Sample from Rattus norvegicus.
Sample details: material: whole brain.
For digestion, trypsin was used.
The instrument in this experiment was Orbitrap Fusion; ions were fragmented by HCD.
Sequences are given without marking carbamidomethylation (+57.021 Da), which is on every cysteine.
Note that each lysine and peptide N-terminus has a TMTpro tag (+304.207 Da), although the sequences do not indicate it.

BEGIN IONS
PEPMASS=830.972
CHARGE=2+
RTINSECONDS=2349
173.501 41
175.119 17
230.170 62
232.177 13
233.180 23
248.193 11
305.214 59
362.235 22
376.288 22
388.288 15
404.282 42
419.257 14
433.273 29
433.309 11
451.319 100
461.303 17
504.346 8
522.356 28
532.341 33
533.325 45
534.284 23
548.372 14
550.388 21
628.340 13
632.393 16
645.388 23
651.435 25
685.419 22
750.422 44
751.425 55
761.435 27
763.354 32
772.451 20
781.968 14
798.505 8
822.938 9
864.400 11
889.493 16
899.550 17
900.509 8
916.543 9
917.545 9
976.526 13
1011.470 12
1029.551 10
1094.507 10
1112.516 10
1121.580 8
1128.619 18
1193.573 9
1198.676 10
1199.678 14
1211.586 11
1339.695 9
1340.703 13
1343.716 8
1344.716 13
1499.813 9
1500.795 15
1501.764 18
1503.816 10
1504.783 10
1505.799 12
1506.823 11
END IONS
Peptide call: VEVEQSYAK
Probability correct: 99%
Matched intensity: 36%
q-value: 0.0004
Peak labels: 305.21 is tag ion, 376.29 is a1, 404.28 is b1, 433.31 is y1-H2O, 451.32 is y1, 504.35 is y2-H2O, 522.36 is y2, 533.33 is b2, 632.39 is b3, 685.42 is y3, 761.44 is b4, 772.45 is y4, 889.49 is b5, 900.51 is y5, 976.53 is b6, 1029.55 is y6, 1121.58 is b7-H2O, 1128.62 is y7
Probable co-eluting peptide: NDNDTFTVK, 2+, precursor 831.45. Ions: 534.28 is b2, 550.39 is y2, 651.44 is y3, 763.35 is b4, 798.51 is y4, 864.40 is b5, 899.55 is y5, 1011.47 is b6, 1112.52 is b7, 1211.59 is b8